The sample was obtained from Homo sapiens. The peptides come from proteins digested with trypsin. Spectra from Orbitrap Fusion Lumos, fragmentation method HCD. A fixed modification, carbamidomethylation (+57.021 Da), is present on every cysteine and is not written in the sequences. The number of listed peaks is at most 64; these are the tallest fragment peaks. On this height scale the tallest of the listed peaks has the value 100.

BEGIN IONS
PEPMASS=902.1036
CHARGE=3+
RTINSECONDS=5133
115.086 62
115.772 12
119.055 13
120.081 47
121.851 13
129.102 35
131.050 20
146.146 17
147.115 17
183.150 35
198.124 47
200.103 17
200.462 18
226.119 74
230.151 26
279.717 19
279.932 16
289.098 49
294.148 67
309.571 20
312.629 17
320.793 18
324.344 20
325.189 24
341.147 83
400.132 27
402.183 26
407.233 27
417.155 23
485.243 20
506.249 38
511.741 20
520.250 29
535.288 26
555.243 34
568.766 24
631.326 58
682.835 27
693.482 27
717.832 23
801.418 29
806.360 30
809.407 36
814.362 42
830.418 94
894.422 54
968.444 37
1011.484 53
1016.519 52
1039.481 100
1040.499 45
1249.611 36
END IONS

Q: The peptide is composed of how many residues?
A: The peptide is 23 residues long.

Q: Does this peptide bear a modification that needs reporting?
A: Yes, the peptide bears oxidation on M22.

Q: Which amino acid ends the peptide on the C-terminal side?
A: Lysine, K.

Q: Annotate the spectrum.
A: immonium F (120.08); y1-H2O (129.10); y1 (147.12); a2 (198.12); int AQ (200.10); b2 (226.12); y2-CH4SO (230.15); int QC (289.10); y2 (294.15); int PLN (325.19); b3 (341.15); int CQL (402.18); y3 (407.23); int QCQ (417.16); b9++ (520.25); y4 (535.29); b5 (555.24); b10++ (568.77); y5-CH4SO (631.33); y6-NH3 (806.36); y7-CH4SO (830.42); y7 (894.42); b8 (968.44); y17++ (1011.48); y9-CH4SO (1016.52); b9 (1039.48); b11 (1249.61)

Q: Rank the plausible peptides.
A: {"PQDVDQREAPLNNFSVAQCQLM[Oxidation]K": 0.99}

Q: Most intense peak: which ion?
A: Ion: b9. m/z: 1039.481. Corresponds to the first 9 residues (PQDVDQREA), charge 1+.

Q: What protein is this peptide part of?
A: RAC-alpha serine/threonine-protein kinase (AKT1, P31749), residues 42 to 64.